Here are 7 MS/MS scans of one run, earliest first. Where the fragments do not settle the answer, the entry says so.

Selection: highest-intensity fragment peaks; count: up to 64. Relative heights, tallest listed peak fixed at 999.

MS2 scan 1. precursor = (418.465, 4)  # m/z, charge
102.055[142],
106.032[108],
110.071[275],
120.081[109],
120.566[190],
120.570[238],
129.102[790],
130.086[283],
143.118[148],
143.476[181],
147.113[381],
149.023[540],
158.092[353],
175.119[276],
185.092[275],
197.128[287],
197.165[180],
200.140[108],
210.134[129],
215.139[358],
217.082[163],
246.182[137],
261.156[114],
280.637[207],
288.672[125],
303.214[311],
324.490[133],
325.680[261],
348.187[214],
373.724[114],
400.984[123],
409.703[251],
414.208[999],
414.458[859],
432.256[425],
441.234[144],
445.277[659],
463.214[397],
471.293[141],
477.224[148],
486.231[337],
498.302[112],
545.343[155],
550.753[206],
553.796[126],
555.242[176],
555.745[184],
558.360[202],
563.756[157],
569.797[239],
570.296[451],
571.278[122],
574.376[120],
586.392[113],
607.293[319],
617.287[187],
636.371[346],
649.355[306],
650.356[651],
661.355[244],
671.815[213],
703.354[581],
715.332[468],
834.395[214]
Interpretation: KLSELE(-18.01)HM(+15.99)C(+57.02)LEKR
Match probability: 70%
Observed mass: 1669.831 Da
Fragment ions: y1+ (175.119), y2+ (303.214), y3+ (432.256), y4+ (545.343), y8++ (550.753), y9++ (607.293), y10++ (671.815), y11++ (715.332), y11+++ (477.224), b9++ (563.756), y1-NH3+ (158.092), y6-H2O+ (834.395), y7-H2O++ (486.231), b4-NH3+ (441.234), b9-NH3++ (555.242), parent-NH3++++ (414.208), Imm-E (102.055), Imm-H (110.071), parent-NH3++++ isotope (414.458), b9-NH3++ isotope (555.745)

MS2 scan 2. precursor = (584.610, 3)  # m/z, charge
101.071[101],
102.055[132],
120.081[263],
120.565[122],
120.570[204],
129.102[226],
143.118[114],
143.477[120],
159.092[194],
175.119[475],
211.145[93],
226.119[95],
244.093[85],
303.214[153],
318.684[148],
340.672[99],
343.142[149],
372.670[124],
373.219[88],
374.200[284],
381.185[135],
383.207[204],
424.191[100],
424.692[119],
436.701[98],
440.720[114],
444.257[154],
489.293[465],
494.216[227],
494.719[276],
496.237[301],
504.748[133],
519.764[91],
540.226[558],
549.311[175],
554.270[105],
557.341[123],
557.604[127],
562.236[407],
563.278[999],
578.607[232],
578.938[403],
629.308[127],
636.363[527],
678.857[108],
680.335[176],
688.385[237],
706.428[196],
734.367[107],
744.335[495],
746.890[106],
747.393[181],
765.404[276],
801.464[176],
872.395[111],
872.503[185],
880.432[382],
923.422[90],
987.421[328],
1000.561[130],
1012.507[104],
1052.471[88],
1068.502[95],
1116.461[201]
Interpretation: (+42.01)-MGRIEDQDEFWKR
Match probability: 45%
Observed mass: 1750.808 Da
Fragment ions: y1+ (175.119), y2+ (303.214), y3+ (489.293), y4+ (636.363), y4++ (318.684), y5+ (765.404), y5++ (383.207), y6+ (880.432), y6++ (440.720), y7++ (504.748), b5+ (629.308), b6+ (744.335), b6++ (372.670), b7+ (872.395), b7++ (436.701), b8+ (987.421), b8++ (494.216), b9+ (1116.461), y5-H2O+ (747.393), y5-H2O++ (374.200), y7-NH3++ (496.237), parent-H2O+++ (578.607), parent-NH3+++ (578.938), int(DQ) (244.093), Imm-Q (101.071), Imm-E (102.055), Imm-F (120.081), Imm-W (159.092), b8++ isotope (494.719)

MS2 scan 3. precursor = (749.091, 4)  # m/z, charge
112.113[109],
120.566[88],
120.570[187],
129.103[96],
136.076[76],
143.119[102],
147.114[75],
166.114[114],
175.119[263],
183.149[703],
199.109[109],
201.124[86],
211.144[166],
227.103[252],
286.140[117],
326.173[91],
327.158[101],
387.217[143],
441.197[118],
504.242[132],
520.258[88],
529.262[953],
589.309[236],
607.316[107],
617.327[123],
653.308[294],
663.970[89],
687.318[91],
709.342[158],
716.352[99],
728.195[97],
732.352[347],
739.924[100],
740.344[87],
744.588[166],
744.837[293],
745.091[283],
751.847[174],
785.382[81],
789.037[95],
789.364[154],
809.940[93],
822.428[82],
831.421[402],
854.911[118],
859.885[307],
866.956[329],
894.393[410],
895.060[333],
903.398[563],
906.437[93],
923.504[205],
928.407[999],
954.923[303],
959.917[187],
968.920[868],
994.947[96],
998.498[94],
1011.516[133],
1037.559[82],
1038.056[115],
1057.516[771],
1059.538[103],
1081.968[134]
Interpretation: (+26.02)-RALTSDDDRPYADTDSMPEVDLDVDR
Match probability: 30%
Observed mass: 2992.335 Da
Fragment ions: y1+ (175.119), y4+ (504.242), y5+ (617.327), y6+ (732.352), y7+ (831.421), y9+ (1057.516), y9++ (529.262), b7+ (785.382), b13++ (751.847), b15++ (859.885), b16++ (903.398), b17++ (968.920), b19++ (1081.968), y9-H2O++ (520.258), b16-H2O++ (894.393), b17-H2O++ (959.917), parent-H2O++++ (744.588), parent-NH3++++ (744.837), int(PE-CO) (199.109), int(PE) (227.103), int(PEV) (326.173), int(PEVD) (441.197), Imm-Y (136.076), parent-NH3++++ isotope (745.091)

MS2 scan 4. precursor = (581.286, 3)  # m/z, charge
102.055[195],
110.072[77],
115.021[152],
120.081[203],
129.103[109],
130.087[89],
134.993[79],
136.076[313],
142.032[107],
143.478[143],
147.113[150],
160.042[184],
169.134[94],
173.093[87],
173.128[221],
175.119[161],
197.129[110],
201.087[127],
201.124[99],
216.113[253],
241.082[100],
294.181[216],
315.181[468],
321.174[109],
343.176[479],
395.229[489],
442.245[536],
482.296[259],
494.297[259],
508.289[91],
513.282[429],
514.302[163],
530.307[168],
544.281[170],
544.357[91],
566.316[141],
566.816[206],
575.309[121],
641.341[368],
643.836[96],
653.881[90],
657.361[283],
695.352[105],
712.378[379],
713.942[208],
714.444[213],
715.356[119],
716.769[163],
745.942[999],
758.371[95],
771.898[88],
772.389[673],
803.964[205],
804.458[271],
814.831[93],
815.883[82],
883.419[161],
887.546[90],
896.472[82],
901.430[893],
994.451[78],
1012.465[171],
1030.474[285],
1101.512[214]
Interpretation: (+57.02)-WVVAQAEEDYVTFK
Match probability: 75%
Observed mass: 1740.836 Da
Fragment ions: y1+ (147.113), y2+ (294.181), y3+ (395.229), y4+ (494.297), y5+ (657.361), y6+ (772.389), y7+ (901.430), y8+ (1030.474), y9+ (1101.512), b2+ (343.176), b3+ (442.245), b4+ (513.282), b5+ (641.341), b6+ (712.378), y1-H2O+ (129.103), y1-NH3+ (130.087), y7-H2O+ (883.419), y8-H2O+ (1012.465), b6-NH3+ (695.352), a1+ (216.113), a2+ (315.181), int(AE-CO) (173.093), int(VT-CO) (173.128), int(AE) (201.087), int(VT) (201.124), Imm-E (102.055), Imm-F (120.081), Imm-Y (136.076)

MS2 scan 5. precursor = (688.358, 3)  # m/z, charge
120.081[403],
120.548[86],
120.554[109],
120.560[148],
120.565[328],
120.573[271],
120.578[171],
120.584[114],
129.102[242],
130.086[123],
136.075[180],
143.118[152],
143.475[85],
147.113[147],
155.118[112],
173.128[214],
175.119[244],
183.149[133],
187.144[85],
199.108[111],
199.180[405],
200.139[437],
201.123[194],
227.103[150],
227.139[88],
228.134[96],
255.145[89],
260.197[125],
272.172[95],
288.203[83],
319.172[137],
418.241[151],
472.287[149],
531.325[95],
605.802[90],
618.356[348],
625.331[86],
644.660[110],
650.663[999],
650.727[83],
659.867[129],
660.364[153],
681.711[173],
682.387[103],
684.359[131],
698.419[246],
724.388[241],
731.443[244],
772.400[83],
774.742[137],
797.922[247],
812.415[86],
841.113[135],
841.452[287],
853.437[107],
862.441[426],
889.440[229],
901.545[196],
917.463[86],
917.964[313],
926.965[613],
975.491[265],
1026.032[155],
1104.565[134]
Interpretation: RIPEEFE(+14.02)SC(+57.02)GLLSIVGSR
Match probability: 85%
Bonds covered: 9 of 17; Source protein: Condensin complex subunit 1 (dpy-28, Q9U2M1); Observed mass: 2062.052 Da
Fragment ions: y1+ (175.119), y3+ (319.172), y4+ (418.241), y5+ (531.325), y6+ (618.356), y7+ (731.443), y9+ (901.545), b5+ (625.331), b6+ (772.400), Imm-F (120.081)

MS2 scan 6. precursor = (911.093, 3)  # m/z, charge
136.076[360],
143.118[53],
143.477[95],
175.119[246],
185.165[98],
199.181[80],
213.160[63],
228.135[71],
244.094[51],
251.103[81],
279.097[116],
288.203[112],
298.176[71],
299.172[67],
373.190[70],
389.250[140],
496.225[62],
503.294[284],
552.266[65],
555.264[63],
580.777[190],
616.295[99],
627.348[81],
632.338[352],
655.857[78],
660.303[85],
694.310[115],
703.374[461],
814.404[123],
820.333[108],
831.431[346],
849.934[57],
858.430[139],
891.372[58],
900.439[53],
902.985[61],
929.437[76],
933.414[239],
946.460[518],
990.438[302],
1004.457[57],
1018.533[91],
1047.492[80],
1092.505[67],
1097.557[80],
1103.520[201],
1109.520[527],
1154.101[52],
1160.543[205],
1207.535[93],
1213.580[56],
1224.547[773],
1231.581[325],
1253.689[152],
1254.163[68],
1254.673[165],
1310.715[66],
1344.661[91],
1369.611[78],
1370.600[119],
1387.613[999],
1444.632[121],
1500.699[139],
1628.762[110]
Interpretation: VLC(+57.02)TE(+57.02)C(+57.02)IGIGAIYDYDQAENTLR
Match probability: 75%
Observed mass: 2730.257 Da
Fragment ions: y1+ (175.119), y2+ (288.203), y3+ (389.250), y4+ (503.294), y5+ (632.338), y6+ (703.374), y7+ (831.431), y8+ (946.460), y9+ (1109.520), y9++ (555.264), y10+ (1224.547), y11+ (1387.613), y11++ (694.310), y12+ (1500.699), y14+ (1628.762), b2+ (213.160), b3+ (373.190), b5+ (660.303), b6+ (820.333), b7+ (933.414), b8+ (990.438), b9+ (1103.520), b10+ (1160.543), b11+ (1231.581), b12+ (1344.661), y7-NH3+ (814.404), y8-NH3+ (929.437), y9-NH3+ (1092.505), y11-H2O+ (1369.611), b11-H2O+ (1213.580), a2+ (185.165), int(GIG) (228.135), int(DQ) (244.094), int(YD-CO) (251.103), int(YD) (279.097), int(GIGA) (299.172), Imm-Y (136.076)

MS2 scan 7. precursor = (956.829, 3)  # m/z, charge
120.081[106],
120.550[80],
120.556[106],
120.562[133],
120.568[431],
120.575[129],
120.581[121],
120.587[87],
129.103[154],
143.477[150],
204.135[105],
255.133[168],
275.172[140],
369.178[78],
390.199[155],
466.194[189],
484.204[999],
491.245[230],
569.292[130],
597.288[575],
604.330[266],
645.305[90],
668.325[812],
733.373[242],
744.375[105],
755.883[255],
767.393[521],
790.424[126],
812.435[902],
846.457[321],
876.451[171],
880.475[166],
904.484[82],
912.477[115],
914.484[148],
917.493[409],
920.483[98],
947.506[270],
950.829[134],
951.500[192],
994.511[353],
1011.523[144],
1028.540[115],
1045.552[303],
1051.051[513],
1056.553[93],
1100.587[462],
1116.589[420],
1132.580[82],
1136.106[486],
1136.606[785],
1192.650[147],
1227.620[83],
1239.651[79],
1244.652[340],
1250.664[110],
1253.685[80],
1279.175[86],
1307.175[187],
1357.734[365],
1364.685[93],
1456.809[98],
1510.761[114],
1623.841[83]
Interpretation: no peptide assigned
Observed mass: 2867.465 Da

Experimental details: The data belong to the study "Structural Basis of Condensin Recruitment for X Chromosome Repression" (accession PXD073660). The sample was obtained from Caenorhabditis elegans. The study asks how the C. elegans dosage compensation condensin IDC is recruited to the X chromosomes and identifies SDC-3 as an adaptor binding the DPY-27 elbow. Purified recombinant condensin IDC subcomplexes and SDC-3 fragments were cross-linked with BS3 and analysed by cross-linking mass spectrometry to support cryo-EM structural modelling. Experimental condition: treatment: BS3 cross-linking; dose: 0.5 mM BS3; extract: in-gel trypsin digest of cross-linked bands. Cleaved with trypsin. Data were collected on Orbitrap Ascend.